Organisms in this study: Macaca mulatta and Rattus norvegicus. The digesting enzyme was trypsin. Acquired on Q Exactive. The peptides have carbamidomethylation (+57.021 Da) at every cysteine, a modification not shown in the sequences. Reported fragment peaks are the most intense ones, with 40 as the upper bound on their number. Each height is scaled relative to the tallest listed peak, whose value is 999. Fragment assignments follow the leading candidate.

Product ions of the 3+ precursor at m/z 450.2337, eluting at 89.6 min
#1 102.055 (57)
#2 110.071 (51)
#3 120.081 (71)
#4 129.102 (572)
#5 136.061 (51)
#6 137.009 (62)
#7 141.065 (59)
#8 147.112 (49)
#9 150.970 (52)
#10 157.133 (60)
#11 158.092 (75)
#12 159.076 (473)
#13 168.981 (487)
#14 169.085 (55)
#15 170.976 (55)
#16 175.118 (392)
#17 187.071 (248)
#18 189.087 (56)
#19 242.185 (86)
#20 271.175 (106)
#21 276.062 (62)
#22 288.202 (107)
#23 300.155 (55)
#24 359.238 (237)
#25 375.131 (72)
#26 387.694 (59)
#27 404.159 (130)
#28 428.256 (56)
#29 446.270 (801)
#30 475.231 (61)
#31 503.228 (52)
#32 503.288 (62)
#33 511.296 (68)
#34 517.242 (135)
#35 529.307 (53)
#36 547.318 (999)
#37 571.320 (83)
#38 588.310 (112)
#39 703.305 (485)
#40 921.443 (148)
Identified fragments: 175.12 [y_1 +R], 288.20 [y_2 +L], 359.24 [y_3 +A], 446.27 [y_4 +S], 547.32 [y_5 +T], 921.44 [y_8 +CDV], 187.07 [b_2 +DA], 300.16 [b_3 +L], 703.31 [b_6 +KCD], 158.09 [y_1-17], 271.18 [y_2-17], 529.31 [y_5-18], 159.08 [a_2], 189.09 [internal TS], 242.19 [internal LK], 276.06 [internal CD], 375.13 [internal CDV], 404.16 [internal KCD], 503.23 [internal KCDV], 517.24 [internal LKCD]
Best match: DALKCDVTSALR
ID confidence: very strong
Elemental formula: C55H97N17O20S; Precursor mass error: -1.8 ppm; Explained intensity: 69%; Order taken from the database: D1-A2, C5-D6